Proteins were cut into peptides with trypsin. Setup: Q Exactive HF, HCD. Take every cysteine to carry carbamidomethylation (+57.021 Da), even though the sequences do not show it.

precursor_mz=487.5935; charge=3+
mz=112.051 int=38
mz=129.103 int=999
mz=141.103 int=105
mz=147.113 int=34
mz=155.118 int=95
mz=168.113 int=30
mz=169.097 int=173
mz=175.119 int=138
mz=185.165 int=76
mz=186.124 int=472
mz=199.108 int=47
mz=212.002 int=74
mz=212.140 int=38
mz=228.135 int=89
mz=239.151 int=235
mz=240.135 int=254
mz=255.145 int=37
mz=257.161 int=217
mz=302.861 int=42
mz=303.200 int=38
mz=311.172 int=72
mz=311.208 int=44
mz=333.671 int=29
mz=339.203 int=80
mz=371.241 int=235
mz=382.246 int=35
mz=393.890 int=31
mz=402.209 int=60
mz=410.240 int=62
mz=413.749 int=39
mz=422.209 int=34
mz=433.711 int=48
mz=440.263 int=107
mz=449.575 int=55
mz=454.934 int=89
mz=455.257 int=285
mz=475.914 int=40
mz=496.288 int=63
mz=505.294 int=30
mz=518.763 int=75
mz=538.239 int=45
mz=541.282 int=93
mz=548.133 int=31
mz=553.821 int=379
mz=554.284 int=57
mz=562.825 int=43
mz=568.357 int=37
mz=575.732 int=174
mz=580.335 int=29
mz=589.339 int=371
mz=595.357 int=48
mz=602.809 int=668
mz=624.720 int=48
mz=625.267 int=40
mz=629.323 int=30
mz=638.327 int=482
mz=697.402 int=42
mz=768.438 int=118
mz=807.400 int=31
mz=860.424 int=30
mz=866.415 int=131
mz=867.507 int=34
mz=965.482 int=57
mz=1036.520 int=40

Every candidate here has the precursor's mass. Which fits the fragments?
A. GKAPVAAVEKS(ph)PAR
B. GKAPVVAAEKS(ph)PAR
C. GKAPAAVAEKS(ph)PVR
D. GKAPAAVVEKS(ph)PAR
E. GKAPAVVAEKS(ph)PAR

GKAPAAVAEKS(ph)PVR, choice C. b and y ions matched: 9 for A, 6 for B, 16 for C, 13 for D and 8 for E.

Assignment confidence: almost certain
Fragment annotation: b2-H2O at 168.113, b2-NH3 at 169.097, y1 at 175.119, b2 at 186.124, b3-H2O at 239.151, b3-NH3 at 240.135, b3 at 257.161, int APAA at 311.172, y5^2 at 333.671, int PAAV at 339.203, y3 at 371.241, y11^3 at 402.209, int PAAVA at 410.240, y7^2 at 433.711, y4-H3PO4 at 440.263, precursor-H3PO4^3 at 454.934, b6 at 496.288, y10-H3PO4^2 at 505.294, y9^2 at 518.763, y4 at 538.239, y11-H3PO4^2 at 553.821, y10^2 at 554.284, y5-H3PO4 at 568.357, y12-H3PO4^2 at 589.339, b7 at 595.357, y11^2 at 602.809, y12-H2O^2 at 629.323, y12^2 at 638.327, y6-H3PO4 at 697.402, y7-H3PO4 at 768.438, y7 at 866.415, y8-H3PO4 at 867.507, y8 at 965.482, y9 at 1036.520